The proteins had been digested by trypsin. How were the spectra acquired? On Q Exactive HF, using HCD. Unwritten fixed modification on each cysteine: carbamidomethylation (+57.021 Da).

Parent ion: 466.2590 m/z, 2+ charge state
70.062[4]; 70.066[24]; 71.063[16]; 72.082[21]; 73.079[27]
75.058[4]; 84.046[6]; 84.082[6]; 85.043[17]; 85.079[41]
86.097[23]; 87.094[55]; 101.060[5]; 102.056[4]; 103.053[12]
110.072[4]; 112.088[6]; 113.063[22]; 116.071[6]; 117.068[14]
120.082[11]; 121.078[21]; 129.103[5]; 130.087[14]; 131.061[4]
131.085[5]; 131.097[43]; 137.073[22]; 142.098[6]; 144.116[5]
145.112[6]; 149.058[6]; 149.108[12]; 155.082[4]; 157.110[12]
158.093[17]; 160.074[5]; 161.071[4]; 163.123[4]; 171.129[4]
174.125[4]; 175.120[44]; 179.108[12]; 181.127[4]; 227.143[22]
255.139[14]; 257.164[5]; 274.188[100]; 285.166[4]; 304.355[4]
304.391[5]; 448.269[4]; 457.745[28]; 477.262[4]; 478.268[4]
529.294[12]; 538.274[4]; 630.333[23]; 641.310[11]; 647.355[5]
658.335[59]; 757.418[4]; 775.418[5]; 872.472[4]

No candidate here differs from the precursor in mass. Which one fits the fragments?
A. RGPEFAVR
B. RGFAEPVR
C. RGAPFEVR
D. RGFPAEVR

C

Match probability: 0.95
Fragment assignments:
| m/z | ion |
|---|---|
| 175.12 | y1 +R |
| 274.19 | y2 +V |
| 647.36 | y5 +PFE |
| 775.42 | y7 +GA |
| 285.17 | b3 +RGA |
| 529.29 | b5 +PF |
| 658.34 | b6 +E |
| 757.42 | b7 +V |
| 157.11 | y1-H2O |
| 158.09 | y1-NH3 |
| 257.16 | y2-NH3 |
| 630.33 | y5-NH3 |
| 641.31 | b6-NH3 |
| 457.75 | precursor-NH3^2+ |
| 70.07 | imm(P) |
| 72.08 | imm(V) |
| 84.05 | imm(E-H2O) |
| 102.06 | imm(E) |
| 112.09 | imm(R-NH3) |
| 120.08 | imm(F) |